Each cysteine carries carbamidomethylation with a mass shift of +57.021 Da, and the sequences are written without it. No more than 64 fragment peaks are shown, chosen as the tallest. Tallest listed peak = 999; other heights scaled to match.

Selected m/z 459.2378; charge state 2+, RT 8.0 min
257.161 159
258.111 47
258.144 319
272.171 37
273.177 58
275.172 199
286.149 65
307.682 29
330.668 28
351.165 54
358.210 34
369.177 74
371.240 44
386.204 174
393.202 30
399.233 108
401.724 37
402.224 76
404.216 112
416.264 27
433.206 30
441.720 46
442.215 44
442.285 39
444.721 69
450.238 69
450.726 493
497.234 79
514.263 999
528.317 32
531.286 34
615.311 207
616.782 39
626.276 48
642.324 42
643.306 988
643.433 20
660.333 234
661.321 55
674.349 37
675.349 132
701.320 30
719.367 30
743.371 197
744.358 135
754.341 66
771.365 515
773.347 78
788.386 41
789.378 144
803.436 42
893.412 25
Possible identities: {"REIDEQK": "confident, 98%"}
Modified residues: none
Elemental formula: C37H64N12O15
Calculated monoisotopic mass: 916.4614 Da
Bonds covered: 5 of 6
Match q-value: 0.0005
Protein: ATP synthase subunit b (atpF, Q1DF98)
Residues: 120-126
Species: Myxococcus xanthus
Fragment ions: y2-H2O 257.161 | EQ internal 258.111 | y2-NH3 258.144 | y2 275.172 | b2 286.149 | a3 371.240 | y3-H2O 386.204 | b3 399.233 | y3 404.216 | prec-H2O++ 450.238 | prec-NH3++ 450.726 | b4-NH3 497.234 | b4 514.263 | a5 615.311 | b5-NH3 626.276 | b5 643.306 | a6 743.371 | b6-NH3 754.341 | b6 771.365

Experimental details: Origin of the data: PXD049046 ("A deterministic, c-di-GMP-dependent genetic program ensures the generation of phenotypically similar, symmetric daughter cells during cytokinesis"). The material is from Myxococcus xanthus. Recorded for this sample: material: cells; treatment: biotin 100 µM and cephalexin 35 µg/ml; time: 4 h; medium: 1% CTT liquid medium; extract: streptavidin enrichment of biotinylated proteins, on-bead tryptic digest. Peptides were generated by digestion with trypsin. Instrument: Orbitrap Exploris 480; fragmentation: HCD.